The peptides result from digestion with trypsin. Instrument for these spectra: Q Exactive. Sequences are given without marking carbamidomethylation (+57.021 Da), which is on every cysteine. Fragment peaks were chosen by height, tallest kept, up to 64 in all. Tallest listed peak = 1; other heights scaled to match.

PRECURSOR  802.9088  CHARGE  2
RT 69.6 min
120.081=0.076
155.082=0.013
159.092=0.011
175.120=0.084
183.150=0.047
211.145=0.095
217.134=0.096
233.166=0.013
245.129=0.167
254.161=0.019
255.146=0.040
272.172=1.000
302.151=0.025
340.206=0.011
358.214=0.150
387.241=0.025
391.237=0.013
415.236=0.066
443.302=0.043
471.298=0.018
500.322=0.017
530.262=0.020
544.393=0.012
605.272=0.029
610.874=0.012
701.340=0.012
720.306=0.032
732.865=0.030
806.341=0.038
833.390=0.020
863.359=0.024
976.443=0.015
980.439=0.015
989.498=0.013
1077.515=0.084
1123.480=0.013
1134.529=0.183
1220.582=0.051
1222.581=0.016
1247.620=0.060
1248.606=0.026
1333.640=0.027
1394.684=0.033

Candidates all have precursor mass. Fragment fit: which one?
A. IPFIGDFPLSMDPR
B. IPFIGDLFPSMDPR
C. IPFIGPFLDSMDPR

It's C: IPFIGPFLDSMDPR. The counts of b and y ions that match are 11 for A, 11 for B and 13 for C.

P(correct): 0.99
Identified fragments:
120.081  immonium F
155.082  internal GP
175.120  y1
183.150  a2
211.145  b2
217.134  internal PF-CO
245.129  internal PF
254.161  y2-H2O
255.146  y2-NH3
272.172  y2
302.151  internal GPF
340.206  b3-H2O
358.214  b3
415.236  internal PFIG
443.302  a4
471.298  b4
605.272  y5
720.306  y6
833.390  y7
1077.515  y9
1134.529  y10
1247.620  y11
1333.640  b12
1394.684  y12